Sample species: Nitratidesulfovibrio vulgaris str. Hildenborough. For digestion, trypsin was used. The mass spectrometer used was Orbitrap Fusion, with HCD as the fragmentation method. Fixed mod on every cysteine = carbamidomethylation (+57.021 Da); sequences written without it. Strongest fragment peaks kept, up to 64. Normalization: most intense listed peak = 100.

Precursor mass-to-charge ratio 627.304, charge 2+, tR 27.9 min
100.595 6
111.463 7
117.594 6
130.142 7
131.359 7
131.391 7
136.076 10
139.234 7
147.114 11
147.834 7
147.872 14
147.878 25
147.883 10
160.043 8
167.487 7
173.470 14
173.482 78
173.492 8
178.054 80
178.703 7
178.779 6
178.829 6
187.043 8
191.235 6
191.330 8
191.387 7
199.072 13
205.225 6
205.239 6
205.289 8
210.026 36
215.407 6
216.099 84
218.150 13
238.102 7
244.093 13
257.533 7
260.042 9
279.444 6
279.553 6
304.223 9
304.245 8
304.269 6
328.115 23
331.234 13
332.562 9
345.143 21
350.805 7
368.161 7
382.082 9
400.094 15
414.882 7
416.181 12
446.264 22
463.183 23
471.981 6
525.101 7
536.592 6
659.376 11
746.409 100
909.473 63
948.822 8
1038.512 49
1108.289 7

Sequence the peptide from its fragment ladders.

For precursor m/z 627.304 and charge 2+: neutral mass 1252.593 Da.

In the y series, reading runs from the C-terminus and begins at water plus a proton (19.018):
y1 147.114: +128.096 = K
y2 218.150: +71.036 = A
y3 331.234: +113.084 = L/I
y4 446.264: +115.030 = D
y6 659.376: +213.112 = a gap that fits G + R, or N + V (order open)
y7 746.409: +87.033 = S
y8 909.473: +163.064 = Y
y9 1038.512: +129.039 = E
From the last y ion to the whole peptide (MH+): 215.09 = a gap that fits N + T, or Q + S (order open)

In the b series, reading runs from the N-terminus and begins at a proton (1.007):
b2 216.099: +215.092 = a gap that fits N + T, or Q + S (order open)
b3 345.143: +129.044 = E

The steps fix (215.092 Da)EYS(213.112 Da)DLAK, where a mass stands for residues that they leave open. L is written for L/I.

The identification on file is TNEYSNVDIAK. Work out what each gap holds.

TN accounts for the 215.092 gap (calc. 215.091).
NV accounts for the 213.112 gap (calc. 213.111).
Total: 1252.594 Da calculated, 1252.593 Da from the precursor.

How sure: 99%
Interpreted peaks: immonium Y 136.08; y1 147.11; b2-NH3 199.07; b2 216.10; y2 218.15; int. NE 244.09; b3-NH3 328.12; y3 331.23; b3 345.14; int. SNVD 416.18; y4 446.26; y6 659.38; y7 746.41; y8 909.47; y9 1038.51